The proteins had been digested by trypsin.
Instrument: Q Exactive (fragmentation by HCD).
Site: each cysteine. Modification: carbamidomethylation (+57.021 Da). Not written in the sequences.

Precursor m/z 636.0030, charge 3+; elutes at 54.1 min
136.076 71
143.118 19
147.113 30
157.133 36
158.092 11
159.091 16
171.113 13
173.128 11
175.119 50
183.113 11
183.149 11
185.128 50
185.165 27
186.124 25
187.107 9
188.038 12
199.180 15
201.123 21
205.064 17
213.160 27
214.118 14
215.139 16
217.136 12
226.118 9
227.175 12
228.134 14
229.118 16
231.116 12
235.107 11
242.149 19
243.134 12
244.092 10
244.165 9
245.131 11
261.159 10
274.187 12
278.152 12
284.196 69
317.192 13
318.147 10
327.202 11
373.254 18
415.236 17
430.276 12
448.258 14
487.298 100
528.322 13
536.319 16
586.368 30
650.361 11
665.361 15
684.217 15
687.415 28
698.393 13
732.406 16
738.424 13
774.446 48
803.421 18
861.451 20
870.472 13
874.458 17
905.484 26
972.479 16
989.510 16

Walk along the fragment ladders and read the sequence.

Taking the precursor at m/z 636.0030 with its charge of 3+, we get a neutral mass of 1904.987 Da.

y ladder from the C-terminus, baseline water + proton = 19.018:
y1 175.119: +156.101 = R
y3 317.192: +142.073 = a mass that would fit A + A
y4 430.276: +113.084 = L/I
y5 487.298: +57.022 = G
y6 586.368: +99.070 = V
y7 687.415: +101.047 = T
y8 774.446: +87.031 = S
y9 905.484: +131.038 = M
From: last y ion; to: whole peptide (MH+); difference: 1000.51 = an open gap

b-ion series, N-terminus onward, starting at 1.007 (a proton):
b2 185.128: +184.121 = a mass that would fit A + L/I
b3 284.196: +99.068 = V
b4 415.236: +131.040 = M
b5 528.322: +113.086 = L/I
b 870.472: +342.150 = an open gap

b 870.472 plus y 905.484 differs from the neutral mass plus two protons by 131.05 = M

The steps fix [184.121 Da]VML[342.150 Da]MMSTVGL[142.073 Da]R, where a mass stands for residues that they leave open. I and L are not distinguished.

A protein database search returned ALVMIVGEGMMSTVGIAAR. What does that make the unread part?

184.121: AL, 184.121 by calculation
342.150: VGEG, 342.154 by calculation
142.073: AA, 142.074 by calculation
Total: 1904.989 Da calculated, 1904.987 Da from the precursor.

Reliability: 99%
Peak labels: 143.118: int(GI-CO) | 157.133: a2 | 158.092: y1-NH3 | 171.113: int(GI) | 173.128: int(TV-CO) | 175.119: y1 | 183.113: int(TV-H2O) | 185.128: b2 | 185.165: int(LV-CO) | 201.123: int(TV) | 213.160: int(LV) | 217.136: int(MI-CO) | 231.116: int(VM) | 242.149: int(GIA) | 244.092: int(GEG) | 245.131: int(MI) | 284.196: b3 | 317.192: y3 | 415.236: b4 | 430.276: y4 | 487.298: y5 | 528.322: b5 | 586.368: y6 | 687.415: y7 | 774.446: y8 | 870.472: b9 | 905.484: y9